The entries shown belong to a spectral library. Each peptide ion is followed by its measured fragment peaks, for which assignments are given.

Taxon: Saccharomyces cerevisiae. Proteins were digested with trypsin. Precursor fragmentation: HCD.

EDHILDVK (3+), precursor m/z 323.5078
102.06 10 a1+
110.07 27 Imm-H
127.09 2
129.10 37 y1-H2O+
130.09 40 y1-NH3+
147.11 64 y1+
156.08 2
182.57 2 b3-H2O++
187.11 15
223.16 2
225.11 15
228.17 5 y2-H2O+
229.12 3 internal LD
236.07 3
246.18 45 y2+
253.09 15 internal DH
256.17 2
272.13 3
281.65 6
318.12 3
336.13 22
342.21 2 internal ILD
343.20 5 y3-H2O+
344.19 2 y3-NH3+
346.12 4
361.21 18 y3+
364.13 100 b3-H2O+
366.13 2
366.18 5 internal DHI
382.14 8 b3+
431.20 3
449.22 35
474.29 5 y4+
477.21 34 b4-H2O+
479.26 3 internal DHIL
495.22 2 b4+
587.38 3 y5+
590.29 7 b5-H2O+
594.29 5
705.32 4 b6-H2O+
ID confidence: 0.99

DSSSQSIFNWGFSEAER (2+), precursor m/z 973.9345
101.07 6 Imm-Q
157.06 4
175.07 10 a2+
175.12 19 y1+
185.06 5 b2-H2O+
198.09 4 internal SQ-H2O
203.07 10 b2+
216.10 12 internal SQ
254.08 7
272.09 19 b3-H2O+
285.12 10 internal SSQ-H2O
290.10 5 b3+
303.13 9 internal SSQ
304.17 4 y2+
341.11 9
359.12 13 b4-H2O+
372.15 7
375.20 15 y3+
377.13 4 b4+
469.17 5
487.18 6 b5-H2O+
504.24 6 y4+
505.18 4
556.20 7
557.19 5
574.21 13 b6-H2O+
591.28 21 y5+
592.21 9
687.30 7 b7-H2O+
738.34 13 y6+
795.37 71 y7+
981.45 40 y8+
1078.47 6 y9-NH3+
1095.49 51 y9+
1225.54 9 y10-NH3+
1242.56 100 y10+
1355.64 25 y11+
1425.66 4 y12-NH3+
1442.68 37 y12+
1570.74 5 y13+
ID confidence: 0.99

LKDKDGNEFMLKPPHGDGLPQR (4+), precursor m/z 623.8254
102.06 5 Imm-E
104.05 11 Imm-M
110.07 16 Imm-H
120.08 22 Imm-F
129.10 100
136.08 7
147.11 5
175.12 7 y1+
221.09 12
225.04 5
226.12 5 internal PQ
242.19 10 b2+
295.10 11
357.21 4 b3+
400.23 10 y3+
436.73 6
440.23 14 y8++
488.75 8 y9++
510.26 10
524.26 4 b9++
537.28 87 y10++
570.34 13 y5+
601.33 15 y11++
658.37 6
685.37 4 y6+
723.40 11 y13++
742.39 24 y7+
745.04 5
751.04 11 y20+++
757.40 7
793.74 4 y21+++
796.93 8 y14++
797.91 4
900.44 8 b8+
901.46 4
976.49 16 y9+
977.51 6
1047.51 5 b9+
1073.55 30 y10+
1178.55 5 b10+
ID confidence: 0.99